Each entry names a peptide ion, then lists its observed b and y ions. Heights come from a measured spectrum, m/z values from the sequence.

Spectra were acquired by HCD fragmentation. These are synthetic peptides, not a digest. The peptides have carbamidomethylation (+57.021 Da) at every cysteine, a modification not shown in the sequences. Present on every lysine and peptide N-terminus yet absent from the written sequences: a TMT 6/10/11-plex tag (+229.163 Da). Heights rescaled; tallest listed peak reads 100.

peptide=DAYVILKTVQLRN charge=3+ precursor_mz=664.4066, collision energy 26
133.061:17 y1
289.162:17 y2
345.197:39 b1
402.246:17 y3
416.234:17 b2
530.305:11 y4
544.343:17 y7²⁺
579.298:22 b3
600.885:33 y8²⁺
629.373:17 y5
631.400:100 b7²⁺
657.427:17 y9²⁺
678.366:22 b4
681.924:28 b8²⁺
706.961:22 y10²⁺
730.421:28 y6
731.458:39 b9²⁺
788.493:22 y11²⁺
791.450:11 b5
795.487:28 b10²⁺
824.011:50 y12²⁺
852.029:28 b11²⁺

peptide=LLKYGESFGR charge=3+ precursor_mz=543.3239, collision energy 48
175.119:100 y1
232.140:23 y2
343.254:96 b1
379.209:14 y3
407.302:42 b3²⁺
456.338:45 b2
466.241:60 y4
488.833:15 b4²⁺
517.344:26 b5²⁺
581.865:45 b6²⁺
586.817:5 y8²⁺
595.283:9 y5
625.381:13 b7²⁺
643.359:11 y9²⁺
652.305:29 y6
727.426:4 b9²⁺
815.368:27 y7
1172.626:6 y8

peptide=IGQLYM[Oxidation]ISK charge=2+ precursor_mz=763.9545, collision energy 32
343.254:100 b1
376.276:57 y1
400.276:36 b2
463.308:86 y2
528.334:93 b3
576.392:50 y3
641.418:93 b4
723.427:64 y4
804.482:64 b5
886.491:29 y5
951.517:21 b6
999.575:14 y6
1064.601:14 b7
1151.633:7 b8
1184.655:29 y8

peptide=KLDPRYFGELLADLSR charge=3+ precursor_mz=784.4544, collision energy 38
175.119:8 y1
262.151:1 y2
375.235:16 y3
408.273:5 b3²⁺
561.299:1 y5
587.428:6 b1
674.383:1 y6
700.512:3 b2
720.386:1 y12²⁺
768.912:100 y13²⁺
787.467:3 y7
815.539:67 b3
973.531:3 y9
989.064:2 b13²⁺
1120.600:2 y10
1283.663:4 y11

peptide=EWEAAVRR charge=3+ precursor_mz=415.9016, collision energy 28
175.119:22 y1
215.648:3 y3²⁺
251.166:5 y4²⁺
286.685:100 y5²⁺
331.220:3 y2
351.206:1 y6²⁺
359.213:7 b1
430.288:3 y3
444.246:8 y7²⁺
501.326:2 y4
536.293:10 b7²⁺
545.292:23 b2
572.363:2 y5
674.335:16 b3
745.372:3 b4
816.409:2 b5